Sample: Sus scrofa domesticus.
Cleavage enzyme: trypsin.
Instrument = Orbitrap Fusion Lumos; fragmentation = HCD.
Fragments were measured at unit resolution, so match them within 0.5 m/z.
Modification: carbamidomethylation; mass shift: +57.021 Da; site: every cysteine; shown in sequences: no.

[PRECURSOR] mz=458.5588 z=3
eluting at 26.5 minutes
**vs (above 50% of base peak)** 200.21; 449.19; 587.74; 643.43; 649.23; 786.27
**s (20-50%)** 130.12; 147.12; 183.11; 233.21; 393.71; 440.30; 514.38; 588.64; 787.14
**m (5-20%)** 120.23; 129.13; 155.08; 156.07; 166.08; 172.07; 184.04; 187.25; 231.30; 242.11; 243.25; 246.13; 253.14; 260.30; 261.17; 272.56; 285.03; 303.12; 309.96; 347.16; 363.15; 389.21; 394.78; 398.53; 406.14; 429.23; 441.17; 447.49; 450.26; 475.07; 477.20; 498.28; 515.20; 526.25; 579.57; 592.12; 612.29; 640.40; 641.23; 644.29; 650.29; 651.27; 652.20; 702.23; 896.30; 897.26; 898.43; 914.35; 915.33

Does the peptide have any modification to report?
No modification to report.

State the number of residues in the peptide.
A total of 12 residues.

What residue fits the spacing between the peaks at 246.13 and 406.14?
The residue matching the gap of 160.01 is cysteine (C) with carbamidomethylation, residue mass 160.03.

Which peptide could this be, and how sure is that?
AQFIQHGDACVK, almost certain, 99%

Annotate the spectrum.
Imm-F 120.23
y1-H2O 129.13
y1 147.12
a2 172.07
b2-NH3 183.11
b2 200.21
y2 246.13
b3 347.16
b6(2+) 363.15
y3-NH3 389.21
y7(2+) 393.71
y3 406.14
b8-H2O(2+) 440.30
b8(2+) 449.19
y4 477.20
y9(2+) 514.38
y10(2+) 587.74
y5 592.12
y6 649.23
y6 M+1 650.29
y11(2+) 652.20
y7 786.27
b8 or y8-NH3 897.26
y8 914.35
y8 M+1 915.33

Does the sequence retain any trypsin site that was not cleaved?
Zero missed sites.

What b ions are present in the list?
b2, b3, b6 and b8.

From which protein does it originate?
Complement C3 (C3, P01025), residues 709 to 720; number of other genes with the same peptide: 2.

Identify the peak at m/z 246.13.
The peak at m/z 246.13 comes from y2, that is, the last 2 residues (VK), charge 1+.